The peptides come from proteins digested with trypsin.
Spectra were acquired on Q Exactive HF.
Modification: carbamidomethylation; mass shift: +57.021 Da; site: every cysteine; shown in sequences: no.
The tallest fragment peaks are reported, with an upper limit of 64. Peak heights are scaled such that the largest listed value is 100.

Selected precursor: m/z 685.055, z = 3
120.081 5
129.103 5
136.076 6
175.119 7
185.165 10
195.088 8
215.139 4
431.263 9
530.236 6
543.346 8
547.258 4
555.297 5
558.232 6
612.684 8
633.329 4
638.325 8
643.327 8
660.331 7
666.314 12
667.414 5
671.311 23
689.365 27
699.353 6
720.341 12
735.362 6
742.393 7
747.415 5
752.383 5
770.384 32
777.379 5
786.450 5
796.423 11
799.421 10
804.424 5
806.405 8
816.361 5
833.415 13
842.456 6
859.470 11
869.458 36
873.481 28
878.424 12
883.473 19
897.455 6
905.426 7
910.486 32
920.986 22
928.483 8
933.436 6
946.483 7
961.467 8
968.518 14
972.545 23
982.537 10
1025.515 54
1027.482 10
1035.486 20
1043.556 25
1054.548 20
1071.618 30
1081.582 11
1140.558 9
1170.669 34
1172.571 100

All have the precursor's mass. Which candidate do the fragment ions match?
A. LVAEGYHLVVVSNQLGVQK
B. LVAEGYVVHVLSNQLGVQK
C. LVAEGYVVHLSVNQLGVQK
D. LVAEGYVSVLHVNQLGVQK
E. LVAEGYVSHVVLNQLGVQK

A, i.e. LVAEGYHLVVVSNQLGVQK. Counting the matched b and y ions gives 9 for A, 6 for B, 6 for C, 4 for D and 4 for E.

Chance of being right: 99%
Identified fragments:
y4	431.263
y7	786.450
y8	873.481
y9	972.545
y10	1071.618
b6	633.329
b7	770.384
b8	883.473
b9	982.537
y1-H2O	129.103
b7-H2O	752.383
a2	185.165
a7	742.393
Y immonium	136.076